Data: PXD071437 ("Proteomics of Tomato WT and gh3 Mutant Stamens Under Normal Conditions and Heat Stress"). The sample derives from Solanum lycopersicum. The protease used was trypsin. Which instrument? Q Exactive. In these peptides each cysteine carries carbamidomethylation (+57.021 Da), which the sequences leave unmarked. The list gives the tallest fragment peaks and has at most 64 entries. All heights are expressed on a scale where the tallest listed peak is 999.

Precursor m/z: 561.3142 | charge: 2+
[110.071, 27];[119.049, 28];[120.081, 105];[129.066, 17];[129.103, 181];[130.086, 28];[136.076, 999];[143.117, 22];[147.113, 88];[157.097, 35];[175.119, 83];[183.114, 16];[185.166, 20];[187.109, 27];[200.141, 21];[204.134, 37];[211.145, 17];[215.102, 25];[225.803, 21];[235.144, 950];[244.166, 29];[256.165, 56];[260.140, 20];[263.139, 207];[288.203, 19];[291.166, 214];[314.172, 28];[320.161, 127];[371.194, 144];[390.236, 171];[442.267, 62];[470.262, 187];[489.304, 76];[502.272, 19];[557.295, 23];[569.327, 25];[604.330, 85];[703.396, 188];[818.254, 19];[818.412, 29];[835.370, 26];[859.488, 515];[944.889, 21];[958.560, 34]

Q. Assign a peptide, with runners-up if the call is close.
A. YVGVVDVVSGK, probability 99%

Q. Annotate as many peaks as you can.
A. 129.103 y1-H2O, 130.086 y1-NH3, 136.076 imm. Y, 147.113 y1, 157.097 int(VG), 187.109 y2-NH3, 204.134 y2, 215.102 int(VD), 235.144 a2, 256.165 int(VGV), 263.139 b2, 291.166 y3, 314.172 int(VVD), 320.161 b3, 371.194 int(GVVD), 390.236 y4, 489.304 y5, 604.330 y6, 703.396 y7, 859.488 y9, 958.560 y10

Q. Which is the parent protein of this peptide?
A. ACT domain-containing protein (LOC101264587, A0A3Q7JLU5), residues 841 to 851.

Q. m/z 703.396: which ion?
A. At m/z 703.396: y7, corresponding to the last 7 residues (VDVVSGK), charge 1+.